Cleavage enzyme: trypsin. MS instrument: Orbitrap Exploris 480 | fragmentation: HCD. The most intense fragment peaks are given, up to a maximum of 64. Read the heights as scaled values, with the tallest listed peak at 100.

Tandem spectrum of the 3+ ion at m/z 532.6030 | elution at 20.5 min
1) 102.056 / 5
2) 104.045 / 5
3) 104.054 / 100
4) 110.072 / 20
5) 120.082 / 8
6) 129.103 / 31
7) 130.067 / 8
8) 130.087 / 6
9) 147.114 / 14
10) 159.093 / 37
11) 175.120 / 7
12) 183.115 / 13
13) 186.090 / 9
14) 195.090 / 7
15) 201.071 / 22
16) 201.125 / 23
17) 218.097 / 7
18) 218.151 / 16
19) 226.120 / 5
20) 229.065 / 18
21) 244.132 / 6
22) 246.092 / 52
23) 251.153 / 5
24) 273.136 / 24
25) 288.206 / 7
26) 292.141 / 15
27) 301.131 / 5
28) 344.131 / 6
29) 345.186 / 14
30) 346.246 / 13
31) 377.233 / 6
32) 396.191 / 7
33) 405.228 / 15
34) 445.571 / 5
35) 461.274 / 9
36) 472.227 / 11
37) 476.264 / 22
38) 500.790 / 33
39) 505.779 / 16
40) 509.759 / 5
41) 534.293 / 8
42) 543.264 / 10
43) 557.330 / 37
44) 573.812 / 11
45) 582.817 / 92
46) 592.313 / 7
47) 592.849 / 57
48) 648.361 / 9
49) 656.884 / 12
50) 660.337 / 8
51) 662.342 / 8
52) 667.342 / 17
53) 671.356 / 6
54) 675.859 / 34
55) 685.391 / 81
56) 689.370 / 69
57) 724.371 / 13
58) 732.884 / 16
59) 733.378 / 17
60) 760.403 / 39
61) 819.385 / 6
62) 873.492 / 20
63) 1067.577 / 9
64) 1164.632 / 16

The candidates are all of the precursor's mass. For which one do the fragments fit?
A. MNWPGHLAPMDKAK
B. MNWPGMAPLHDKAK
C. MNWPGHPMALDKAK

Answer: A
How many b and y ions does each candidate match? 17 for A, 12 for B and 13 for C.

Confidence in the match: 99%
Annotation: 104.054 -> immonium M | 110.072 -> immonium H | 129.103 -> y1-H2O+ | 130.087 -> y1-NH3+ | 147.114 -> y1+ | 159.093 -> immonium W | 195.090 -> int. GH | 201.125 -> y2-NH3+ | 218.097 -> a2+ | 218.151 -> y2+ | 229.065 -> b2-NH3+ | 244.132 -> int. DK | 246.092 -> b2+ | 251.153 -> int. HL | 273.136 -> int. NW-CO | 292.141 -> int. PGH | 301.131 -> int. NW | 344.131 -> int. PMD | 345.186 -> y6++ | 346.246 -> y3+ | 405.228 -> int. PGHL | 461.274 -> y4+ | 472.227 -> int. PMDK | 476.264 -> int. PGHLA | 505.779 -> y9++ | 534.293 -> y10++ | 543.264 -> int. PMDKA | 573.812 -> y11-H2O++ | 582.817 -> y11++ | 592.313 -> y5+ | 667.342 -> y12-NH3++ | 671.356 -> y6-H2O+ | 675.859 -> y12++ | 689.370 -> y6+ | 724.371 -> y13-NH3++ | 732.884 -> y13++ | 760.403 -> y7+ | 873.492 -> y8+ | 1067.577 -> y10+ | 1164.632 -> y11+